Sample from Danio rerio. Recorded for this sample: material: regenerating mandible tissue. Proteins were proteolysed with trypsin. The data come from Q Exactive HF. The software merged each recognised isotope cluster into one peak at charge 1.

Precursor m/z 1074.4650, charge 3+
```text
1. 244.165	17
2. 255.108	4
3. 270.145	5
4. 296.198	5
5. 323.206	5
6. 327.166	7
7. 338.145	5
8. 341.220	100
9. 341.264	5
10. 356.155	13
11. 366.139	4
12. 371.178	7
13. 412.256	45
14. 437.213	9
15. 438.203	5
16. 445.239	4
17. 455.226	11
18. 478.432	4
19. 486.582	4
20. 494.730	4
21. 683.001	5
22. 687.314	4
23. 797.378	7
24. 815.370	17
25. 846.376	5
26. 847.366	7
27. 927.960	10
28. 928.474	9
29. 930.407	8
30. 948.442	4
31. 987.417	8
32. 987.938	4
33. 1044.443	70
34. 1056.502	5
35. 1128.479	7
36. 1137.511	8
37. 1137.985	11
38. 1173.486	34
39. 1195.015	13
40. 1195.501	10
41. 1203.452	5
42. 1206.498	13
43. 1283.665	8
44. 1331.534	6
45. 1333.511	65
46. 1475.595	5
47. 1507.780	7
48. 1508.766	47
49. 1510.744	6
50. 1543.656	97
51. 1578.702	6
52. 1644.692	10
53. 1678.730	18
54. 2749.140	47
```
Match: GQSTVSC(cam)LN(deam)GKWEETPIC(cam)EGGDQC(cam)DAPPK [75%]
Neutral mass: 3220.373 Da
Identified fragments:
  244.165 y2
  255.108 b3-H2O
  323.206 y3-H2O
  341.220 y3
  356.155 b4-H2O
  371.178 int(PIC(cam))
  412.256 y4
  455.226 b5-H2O
  687.314 y6
  815.370 y7
  930.407 y8
  987.417 y9
  1044.443 y10
  1128.479 y20-H2O 2+
  1137.511 y20 2+
  1137.985 b21-NH3 2+
  1173.486 y11
  1195.015 y21 2+
  1195.501 b22-NH3 2+
  1333.511 y12
  1543.656 y14
  1644.692 y15
  1678.730 b15
  2749.140 y24